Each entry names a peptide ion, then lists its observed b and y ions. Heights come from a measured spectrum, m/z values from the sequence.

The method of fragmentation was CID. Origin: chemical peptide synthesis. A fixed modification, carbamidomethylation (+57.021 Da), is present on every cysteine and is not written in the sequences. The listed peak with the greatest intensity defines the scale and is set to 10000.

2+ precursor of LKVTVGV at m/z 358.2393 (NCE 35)
[474.292, 10000] [y5]
[242.186, 7402] [b2]
[541.371, 5898] [b5]
[175.108, 4299] [y2]
[598.392, 3301] [b6]
[602.387, 2800] [y6]
[274.176, 2500] [y3]
[442.302, 1700] [b4]
[118.086, 1100] [y1]
[341.255, 1000] [b3]
[299.700, 900] [b6^2+]
[375.224, 700] [y4]
[301.697, 100] [y6^2+]

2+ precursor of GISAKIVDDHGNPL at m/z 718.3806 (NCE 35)
[604.307, 10000] [b12^2+]
[652.305, 6001] [y6]
[1207.607, 5698] [b12]
[784.456, 4800] [b8]
[979.484, 3000] [y9]
[866.400, 2700] [y8]
[229.155, 2200] [y2]
[633.328, 2200] [y12^2+]
[767.332, 2200] [y7]
[669.429, 1801] [b7]
[570.361, 1700] [b6]
[1036.542, 1400] [b10]
[899.483, 1300] [b9]
[537.278, 1200] [y5]
[589.812, 1200] [y11^2+]
[689.870, 1000] [y13^2+]
[518.775, 800] [b10^2+]
[1093.564, 700] [b11]
[457.277, 600] [b5]
[547.285, 600] [b11^2+]
[1107.579, 600] [y10]
[554.293, 500] [y10^2+]
[343.198, 300] [y3]
[329.182, 200] [b4]
[400.219, 200] [y4]
[1178.616, 200] [y11]
[1265.648, 200] [y12]
[258.145, 100] [b3]

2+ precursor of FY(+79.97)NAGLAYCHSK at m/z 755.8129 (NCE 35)
[746.291, 10000] [b6]
[694.298, 2600] [y5]
[765.335, 2600] [y6]
[935.440, 2500] [y8]
[531.234, 1200] [y4]
[576.185, 1200] [b4]
[1006.477, 1200] [y9]
[1120.520, 1100] [y10]
[505.148, 1000] [b3]
[878.419, 900] [y7]
[391.105, 800] [b2]
[817.328, 700] [b7]
[633.207, 500] [b5]
[682.760, 500] [b11^2+]
[1277.481, 500] [b10]
[371.204, 400] [y3]
[980.391, 400] [b8]
[560.764, 300] [y10^2+]
[234.145, 200] [y2]
[503.742, 200] [y9^2+]
[639.244, 200] [b10^2+]
[1364.513, 200] [b11]
[1140.422, 100] [b9]
[1363.550, 100] [y11]

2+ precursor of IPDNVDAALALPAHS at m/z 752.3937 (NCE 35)
[695.852, 10000] [y14^2+]
[411.199, 9678] [y4]
[980.505, 9678] [b10]
[965.505, 9033] [y10]
[725.346, 8711] [b7]
[708.404, 8389] [y7]
[1093.589, 7744] [b11]
[524.283, 7095] [y5]
[699.872, 6772] [b14^2+]
[796.384, 6450] [b8]
[779.441, 6128] [y8]
[595.320, 5161] [y6]
[850.478, 5161] [y9]
[654.309, 3872] [b6]
[909.468, 2581] [b9]
[539.282, 2258] [b5]
[243.109, 1613] [y2]
[647.325, 1613] [y13^2+]
[1064.573, 1613] [y11]
[1261.679, 1613] [b13]
[1293.643, 1613] [y13]
[532.790, 1290] [y11^2+]
[326.171, 968] [b3]
[354.706, 968] [y7^2+]
[425.743, 968] [y9^2+]
[440.214, 968] [b4]
[483.256, 968] [y10^2+]
[589.812, 968] [y12^2+]
[1178.616, 968] [y12]
[314.146, 645] [y3]
[390.224, 323] [y8^2+]
[1190.642, 323] [b12]